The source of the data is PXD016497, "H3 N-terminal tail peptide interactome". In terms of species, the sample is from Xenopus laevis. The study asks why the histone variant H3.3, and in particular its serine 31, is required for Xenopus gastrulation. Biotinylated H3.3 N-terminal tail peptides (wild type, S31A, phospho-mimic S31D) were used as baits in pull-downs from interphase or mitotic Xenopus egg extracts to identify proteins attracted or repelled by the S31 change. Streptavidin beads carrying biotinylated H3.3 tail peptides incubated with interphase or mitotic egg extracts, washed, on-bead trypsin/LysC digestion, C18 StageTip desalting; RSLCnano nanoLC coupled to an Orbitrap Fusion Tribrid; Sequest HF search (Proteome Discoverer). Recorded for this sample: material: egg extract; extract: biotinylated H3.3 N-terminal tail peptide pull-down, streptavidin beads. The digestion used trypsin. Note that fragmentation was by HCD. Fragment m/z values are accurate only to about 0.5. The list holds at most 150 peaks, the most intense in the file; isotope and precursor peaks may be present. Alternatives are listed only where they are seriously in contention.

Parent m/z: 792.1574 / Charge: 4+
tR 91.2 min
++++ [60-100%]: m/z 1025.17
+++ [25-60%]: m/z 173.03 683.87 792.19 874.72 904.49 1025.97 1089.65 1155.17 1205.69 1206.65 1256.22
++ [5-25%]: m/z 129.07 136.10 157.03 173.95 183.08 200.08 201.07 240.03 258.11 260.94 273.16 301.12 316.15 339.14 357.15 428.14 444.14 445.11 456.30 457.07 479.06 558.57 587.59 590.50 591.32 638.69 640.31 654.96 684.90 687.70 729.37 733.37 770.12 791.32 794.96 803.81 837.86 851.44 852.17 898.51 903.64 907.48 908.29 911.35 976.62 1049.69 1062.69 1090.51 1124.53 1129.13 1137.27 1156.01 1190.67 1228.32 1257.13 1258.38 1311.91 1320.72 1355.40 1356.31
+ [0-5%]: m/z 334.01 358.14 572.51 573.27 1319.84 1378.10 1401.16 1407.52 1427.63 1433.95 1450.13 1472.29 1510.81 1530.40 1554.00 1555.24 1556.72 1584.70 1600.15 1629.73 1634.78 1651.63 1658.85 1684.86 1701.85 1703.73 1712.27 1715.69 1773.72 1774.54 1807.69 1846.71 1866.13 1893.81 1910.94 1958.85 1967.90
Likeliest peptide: VGVTVAQTTMEPHLLESCVRDVLNETAPR, probability 98%
Modified residues: none
Calculated mass: 3164.5958 Da
Error: +1.5 ppm
Share of listed intensity explained: 43%
Backbone bonds with an ion: 12 of 28
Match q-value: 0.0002
Precursor neutral mass: 3164.600 Da
Residues whose order the peaks leave open: V1-G2, V3-T4, A6-Q7, H13-L14, E16-E25, T26-R29
Annotated peaks: 1025.17 (y18²⁺), 874.72 (y23-H2O³⁺), 1256.22 (y22²⁺), 904.49 (y24³⁺), 1205.69 (y21²⁺), 1155.17 (y20²⁺), 1089.65 (y19²⁺), 683.87 (y18³⁺), 794.96 (y14²⁺), 837.86 (y22³⁺), 851.44 (y15²⁺), 339.14 (b4-H2O), 129.07 (a2), 733.37 (b14²⁺), 357.15 (b4), 157.03 (b2), 976.62 (y17²⁺), 444.14 (y4), 456.30 (b5), 1701.85 (y15)